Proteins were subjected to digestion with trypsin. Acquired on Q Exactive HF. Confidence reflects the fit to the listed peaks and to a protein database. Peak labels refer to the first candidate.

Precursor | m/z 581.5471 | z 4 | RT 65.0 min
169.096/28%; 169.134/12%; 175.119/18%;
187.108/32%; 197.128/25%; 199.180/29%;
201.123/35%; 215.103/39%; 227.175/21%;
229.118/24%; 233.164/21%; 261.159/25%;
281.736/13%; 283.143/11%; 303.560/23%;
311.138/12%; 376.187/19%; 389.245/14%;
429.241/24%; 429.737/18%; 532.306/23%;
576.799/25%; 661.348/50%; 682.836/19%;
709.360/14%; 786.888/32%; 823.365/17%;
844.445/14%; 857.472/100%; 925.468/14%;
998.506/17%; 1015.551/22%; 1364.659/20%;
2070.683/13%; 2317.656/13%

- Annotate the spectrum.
  internal-AP (169.10), internal-PV-CO (169.13), y1 (175.12), a2 (187.11), internal-PV (197.13), internal-DL-CO (201.12), b2 (215.10), internal-DL (229.12), internal-LF-CO (233.16), internal-LF (261.16), internal-FY-CO (283.14), internal-FY (311.14), internal-DLF (376.19), y3 (389.25), y7++ (429.24), y4 (532.31), y10++ (576.80), y5 (661.35), y12++ (682.84), y13-H2O++ (709.36), y14++ (786.89), y7 (857.47), y17++ (998.51), y9 (1015.55), y12 (1364.66)

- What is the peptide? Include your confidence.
  VDLFYLHAPDHGTPVEE(me)TLR, probable

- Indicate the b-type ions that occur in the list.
  b2.